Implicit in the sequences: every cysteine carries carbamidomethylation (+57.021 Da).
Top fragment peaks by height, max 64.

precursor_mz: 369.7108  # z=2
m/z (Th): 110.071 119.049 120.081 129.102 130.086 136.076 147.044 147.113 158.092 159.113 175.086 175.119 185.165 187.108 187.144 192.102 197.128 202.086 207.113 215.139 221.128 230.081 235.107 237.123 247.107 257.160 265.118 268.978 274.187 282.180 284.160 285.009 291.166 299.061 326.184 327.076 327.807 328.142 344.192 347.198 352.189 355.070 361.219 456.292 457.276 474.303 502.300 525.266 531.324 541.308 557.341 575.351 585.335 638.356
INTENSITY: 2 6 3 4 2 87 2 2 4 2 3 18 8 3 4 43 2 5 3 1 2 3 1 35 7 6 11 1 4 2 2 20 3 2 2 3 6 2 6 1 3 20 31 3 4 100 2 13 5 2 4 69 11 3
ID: YTLSVR
Estimated confidence: 0.99
Could also be: none
Mods: none
Chemical formula: C33H55N9O10
Precursor mass error: -0.2 ppm
Bonds covered: 5 of 5
Order not shown by the fragments: none
Peak annotations: 474.303 y(4), 136.076 imm Y, 575.351 y(5), 237.123 a(2), 361.219 y(3), 175.119 y(1), 265.118 b(2), 247.107 b(2)-18, 257.160 y(2)-17, 344.192 y(3)-17, 557.341 y(5)-18, 187.144 TL-28 internal, 274.187 y(2), 158.092 y(1)-17, 457.276 y(4)-17, 456.292 y(4)-18, 187.108 SV internal, 159.113 SV-28 internal, 197.128 TL-18 internal, 215.139 TL internal

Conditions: The biological source of the sample is Homo sapiens. These are HCD spectra.